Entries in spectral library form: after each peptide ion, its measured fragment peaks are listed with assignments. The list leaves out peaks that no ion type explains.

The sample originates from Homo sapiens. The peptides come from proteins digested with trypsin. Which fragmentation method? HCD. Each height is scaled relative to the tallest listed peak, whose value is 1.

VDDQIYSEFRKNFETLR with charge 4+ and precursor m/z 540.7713
120.0804:0.06 "F immonium"
136.0751:0.34 "Y immonium"
175.1182:0.18 "y1"
187.1068:0.18 "a2"
203.0653:0.08 "internal DD-CO"
215.1017:0.17 "b2"
231.0600:0.17 "internal DD"
244.0916:0.41 "internal DQ"
357.1740:0.05 "internal DQI"
359.1179:0.31 "internal DDQ"
389.2487:0.17 "y3"
472.2002:0.05 "internal DDQI"
518.2917:0.06 "y4"
530.6055:0.07 "y12^3"
530.9403:0.09 "y12^3 13C"
597.3248:0.05 "y9-NH3^2"
605.8356:0.51 "y9^2"
665.3583:0.11 "y5"
670.3564:0.19 "y10^2"
705.3606:0.11 "y11-NH3^2"
713.8721:0.79 "y11^2"
779.3994:0.07 "y6"
786.3981:0.06 "y12-H2O^2"
786.8942:0.15 "y12-NH3^2"
795.4037:1.00 "y12^2"
851.9454:0.38 "y13^2"
Confidence in the match: 99%

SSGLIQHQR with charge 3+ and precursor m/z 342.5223
110.0717:0.08 "H immonium"
143.1182:0.18 "internal GL-CO"
147.0768:0.40 "a2"
171.1136:0.06 "internal GL"
175.0719:0.20 "b2"
175.1194:0.23 "y1"
242.1498:0.07 "internal IQ"
258.1452:0.18 "internal SGL"
276.1406:0.06 "y4-NH3^2"
303.1789:0.28 "y2"
397.7399:0.06 "y6^2"
426.2489:0.32 "y7^2"
440.2379:0.68 "y3"
469.7630:0.19 "y8^2"
550.2870:0.05 "y4-H2O"
551.2693:0.20 "y4-NH3"
568.2972:1.00 "y4"
664.3517:0.06 "y5-NH3"
681.3829:0.53 "y5"
Confidence in the match: 99%